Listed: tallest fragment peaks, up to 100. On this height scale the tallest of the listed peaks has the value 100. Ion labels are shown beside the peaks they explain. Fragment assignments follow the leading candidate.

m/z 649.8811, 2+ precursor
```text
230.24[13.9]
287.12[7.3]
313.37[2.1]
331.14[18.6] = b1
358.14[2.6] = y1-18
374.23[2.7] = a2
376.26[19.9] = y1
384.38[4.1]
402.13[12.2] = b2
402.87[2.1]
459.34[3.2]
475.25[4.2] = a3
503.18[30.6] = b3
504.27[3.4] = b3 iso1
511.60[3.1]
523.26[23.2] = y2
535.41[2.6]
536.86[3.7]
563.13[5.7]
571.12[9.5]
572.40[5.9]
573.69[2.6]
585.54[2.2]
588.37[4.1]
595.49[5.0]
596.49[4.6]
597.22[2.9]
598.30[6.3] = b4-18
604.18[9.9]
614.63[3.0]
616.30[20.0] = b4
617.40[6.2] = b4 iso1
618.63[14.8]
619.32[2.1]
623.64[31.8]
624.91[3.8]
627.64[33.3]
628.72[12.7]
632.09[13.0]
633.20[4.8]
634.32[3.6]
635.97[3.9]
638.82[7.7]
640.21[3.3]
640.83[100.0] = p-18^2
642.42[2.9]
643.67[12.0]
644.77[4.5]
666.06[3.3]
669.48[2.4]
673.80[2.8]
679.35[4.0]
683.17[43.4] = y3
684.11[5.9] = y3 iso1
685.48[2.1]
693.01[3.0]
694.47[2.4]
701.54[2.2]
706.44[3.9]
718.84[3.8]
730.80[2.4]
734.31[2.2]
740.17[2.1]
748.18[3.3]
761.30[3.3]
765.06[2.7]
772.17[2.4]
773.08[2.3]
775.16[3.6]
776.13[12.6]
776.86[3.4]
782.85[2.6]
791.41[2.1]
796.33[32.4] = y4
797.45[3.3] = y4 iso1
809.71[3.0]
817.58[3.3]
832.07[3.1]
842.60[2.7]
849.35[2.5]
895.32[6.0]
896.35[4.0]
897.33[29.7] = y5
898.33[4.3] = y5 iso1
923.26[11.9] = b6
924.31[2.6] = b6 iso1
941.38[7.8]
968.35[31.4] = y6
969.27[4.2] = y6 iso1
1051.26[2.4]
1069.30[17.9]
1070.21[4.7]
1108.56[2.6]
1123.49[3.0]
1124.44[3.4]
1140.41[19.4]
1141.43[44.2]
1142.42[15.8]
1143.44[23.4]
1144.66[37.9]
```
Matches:
1) [+229.1629]-TATLC[+57.0215]FK[+229.1629] [0.99]
Molecular formula: C53[13C]8H101N11[15N]2O15S
Calculated monoisotopic mass: 1297.7470 Da
Mass error: +0.5 ppm
Matched intensity: 44%
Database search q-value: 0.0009
Residues the ladder does not order: none

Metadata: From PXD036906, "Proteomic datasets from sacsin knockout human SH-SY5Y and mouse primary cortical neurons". The sample under study is from Mus musculus. Cleaved with trypsin. The spectra were recorded with CID fragmentation. MS2 resolution: low (0.5 m/z tolerance).